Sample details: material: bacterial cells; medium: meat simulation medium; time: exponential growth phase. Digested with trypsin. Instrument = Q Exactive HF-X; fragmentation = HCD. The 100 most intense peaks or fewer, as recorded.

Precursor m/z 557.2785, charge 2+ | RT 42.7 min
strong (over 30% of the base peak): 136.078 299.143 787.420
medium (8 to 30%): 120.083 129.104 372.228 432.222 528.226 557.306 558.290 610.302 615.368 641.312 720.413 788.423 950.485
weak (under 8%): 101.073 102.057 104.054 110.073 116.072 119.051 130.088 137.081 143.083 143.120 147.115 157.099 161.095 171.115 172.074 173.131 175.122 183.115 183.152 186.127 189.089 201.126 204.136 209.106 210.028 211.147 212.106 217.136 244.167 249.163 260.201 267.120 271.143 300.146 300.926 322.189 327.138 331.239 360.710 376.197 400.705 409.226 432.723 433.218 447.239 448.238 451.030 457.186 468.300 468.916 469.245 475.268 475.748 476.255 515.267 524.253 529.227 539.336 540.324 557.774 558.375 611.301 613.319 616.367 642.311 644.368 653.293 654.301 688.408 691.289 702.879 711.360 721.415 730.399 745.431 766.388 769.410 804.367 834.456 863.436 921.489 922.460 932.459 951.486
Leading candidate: YYGN[Deamidated]FHALK, probability 0.99
Modifications: deamidation on N4; Theoretical neutral mass: 1112.5291 Da; Measured neutral mass: 1112.542 Da; Stretches of unproven order: none
What each peak is: 110.07 -> imm H; 120.08 -> imm F; 129.10 -> y1-H2O; 130.09 -> y1-NH3; 136.08 -> imm Y; 137.08 -> imm Y 13C; 147.12 -> y1; 209.11 -> int. HA; 260.20 -> y2; 299.14 -> a2; 300.15 -> a2 13C; 322.19 -> int. HAL; 327.14 -> b2; 331.24 -> y3; 457.19 -> int. GN[Deamidated]FH; 468.30 -> y4; 475.75 -> y8 2+; 615.37 -> y5; 616.37 -> y5 13C; 730.40 -> y6; 787.42 -> y7; 788.42 -> y7 13C; 950.49 -> y8; 951.49 -> y8 13C